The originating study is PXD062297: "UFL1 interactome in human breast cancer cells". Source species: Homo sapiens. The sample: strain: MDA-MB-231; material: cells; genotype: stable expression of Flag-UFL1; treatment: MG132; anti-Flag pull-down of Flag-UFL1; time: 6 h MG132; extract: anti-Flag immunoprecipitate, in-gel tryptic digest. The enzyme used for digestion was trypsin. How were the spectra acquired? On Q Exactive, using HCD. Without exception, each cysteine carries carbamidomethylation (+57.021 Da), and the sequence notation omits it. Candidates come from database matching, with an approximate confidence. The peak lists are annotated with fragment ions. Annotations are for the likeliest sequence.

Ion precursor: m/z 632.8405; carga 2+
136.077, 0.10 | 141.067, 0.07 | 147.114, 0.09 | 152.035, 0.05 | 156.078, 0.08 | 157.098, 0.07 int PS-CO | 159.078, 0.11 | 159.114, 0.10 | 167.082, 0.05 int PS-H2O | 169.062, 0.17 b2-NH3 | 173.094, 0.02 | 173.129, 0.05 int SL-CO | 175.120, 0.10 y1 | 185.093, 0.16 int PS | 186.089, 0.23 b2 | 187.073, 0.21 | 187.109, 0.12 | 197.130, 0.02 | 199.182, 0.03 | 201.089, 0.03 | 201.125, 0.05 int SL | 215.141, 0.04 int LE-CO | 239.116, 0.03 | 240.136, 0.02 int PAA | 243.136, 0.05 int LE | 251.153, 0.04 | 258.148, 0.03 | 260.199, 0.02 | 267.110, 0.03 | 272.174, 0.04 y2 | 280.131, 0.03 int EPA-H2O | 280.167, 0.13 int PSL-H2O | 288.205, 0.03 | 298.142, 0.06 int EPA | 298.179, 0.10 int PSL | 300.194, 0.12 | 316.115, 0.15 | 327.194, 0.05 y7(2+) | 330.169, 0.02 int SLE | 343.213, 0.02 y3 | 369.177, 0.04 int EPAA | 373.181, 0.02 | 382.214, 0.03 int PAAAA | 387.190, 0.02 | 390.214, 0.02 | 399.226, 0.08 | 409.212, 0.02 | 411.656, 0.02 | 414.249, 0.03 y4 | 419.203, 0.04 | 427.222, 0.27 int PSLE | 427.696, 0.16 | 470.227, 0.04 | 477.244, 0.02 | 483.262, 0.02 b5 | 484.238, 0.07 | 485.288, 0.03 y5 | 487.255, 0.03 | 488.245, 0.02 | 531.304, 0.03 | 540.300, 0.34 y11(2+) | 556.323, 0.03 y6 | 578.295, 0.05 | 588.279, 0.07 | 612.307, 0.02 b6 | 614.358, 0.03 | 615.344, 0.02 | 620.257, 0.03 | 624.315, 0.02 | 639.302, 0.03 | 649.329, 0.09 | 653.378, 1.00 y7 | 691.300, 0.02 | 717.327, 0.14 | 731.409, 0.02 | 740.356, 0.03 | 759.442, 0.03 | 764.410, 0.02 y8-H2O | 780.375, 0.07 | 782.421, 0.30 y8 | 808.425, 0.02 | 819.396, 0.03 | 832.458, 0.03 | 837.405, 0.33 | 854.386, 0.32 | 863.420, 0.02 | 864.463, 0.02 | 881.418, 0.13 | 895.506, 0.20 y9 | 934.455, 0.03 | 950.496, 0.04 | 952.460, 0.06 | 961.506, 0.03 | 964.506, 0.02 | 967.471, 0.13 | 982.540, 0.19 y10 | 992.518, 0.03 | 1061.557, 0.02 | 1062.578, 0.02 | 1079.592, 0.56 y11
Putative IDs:
1. GQPSLEPAAAAPR [0.99]
PTMs: none
Precursor mass error: +7.3 ppm
Explained intensity: 53%
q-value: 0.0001
Protein match: Torsin-4A (TOR4A, Q9NXH8)
Taxon: Homo sapiens
Observed mass: 1263.666 Da